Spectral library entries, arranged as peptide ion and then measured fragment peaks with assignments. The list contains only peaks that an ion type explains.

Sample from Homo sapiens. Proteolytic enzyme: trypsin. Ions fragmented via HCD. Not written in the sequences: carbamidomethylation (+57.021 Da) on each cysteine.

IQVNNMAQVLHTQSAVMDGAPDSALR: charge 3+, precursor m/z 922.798
101.072/4 [imm. Q] 110.072/6 [imm. H] 175.120/11 [y1] 200.140/5 [int(QV-CO)] 214.119/3 [int(VN)] 214.156/5 [a2] 225.124/23 [b2-NH3] 228.135/3 [int(QV)]
229.094/3 [int(NN)] 242.151/100 [b2] 328.162/3 [int(VNN)] 341.219/15 [b3] 342.178/4 [int(QVN)] 360.134/3 [int(NNM)] 446.274/18 [y4] 455.263/4 [b4]
552.280/11 [b5-NH3] 569.306/4 [b5] 658.355/49 [y6] 683.321/6 [b6-NH3] 700.348/6 [b6] 729.392/8 [y7] 754.358/4 [b7-NH3] 771.385/4 [b7]
786.414/58 [y8] 828.396/8 [y16++] 901.441/39 [y9] 934.474/5 [y18++] 989.994/3 [y19-NH3++] 998.505/6 [b9] 1032.482/49 [y10] 1034.023/16 [y20++]
1099.543/8 [y21++] 1131.551/18 [y11] 1156.564/6 [y22++] 1157.065/11 [y22++ iso1] 1202.588/10 [y12] 1213.585/17 [y23++] 1254.113/4 [y24-H2O++] 1254.612/8 [y24-NH3++]
1263.120/34 [y24++] 1289.620/13 [y13] 1417.679/5 [y14] 1518.726/9 [y15] 1655.784/7 [y16] 1768.872/4 [y17]
Certainty: high

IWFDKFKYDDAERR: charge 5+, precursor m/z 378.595
120.081/76 [imm. F] 136.076/19 [imm. Y] 159.092/84 [imm. W] 166.114/30 [y2++] 175.120/28 [y1] 266.154/100 [y4++] 272.175/7 [a2] 276.172/8 [int(KF)]
323.668/60 [y5++] 331.221/13 [y2] 381.181/24 [y6++] 391.199/7 [int(FDK)] 443.233/27 [y10+++] 462.714/85 [y7++] 481.574/20 [y11+++] 481.908/23 [y11+++ iso1]
526.762/48 [y8++] 530.597/34 [y12+++] 530.931/49 [y12+++ iso1] 538.266/8 [int(FDKF)] 591.785/7 [y9-NH3++] 600.296/81 [y9++] 646.328/8 [y5] 664.343/15 [y10++]
721.857/8 [y11++]
Certainty: high

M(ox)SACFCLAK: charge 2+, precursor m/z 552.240
84.081/45 [imm. K-NH3] 86.097/74 [imm. L/I] 120.081/31 [imm. F] 129.102/63 [y1-H2O] 130.086/32 [y1-NH3] 133.043/25 [imm. C(cam)] 147.113/66 [y1] 171.076/19 [b2-CH4SO]
207.080/52 [a2] 218.150/54 [y2] 235.075/83 [b2] 242.114/14 [b3-CH4SO] 306.111/33 [b3] 308.105/10 [int(CF)] 331.234/31 [y3] 399.685/18 [y6++]
468.139/13 [int(CFC)] 469.715/45 [y8-H2O++] 491.266/53 [y4] 520.240/29 [precursor-CH4SO++] 543.231/12 [precursor-H2O++] 543.724/24 [precursor-NH3++] 638.333/100 [y5] 798.363/96 [y6]
869.401/92 [y7] 956.431/49 [y8]
Certainty: high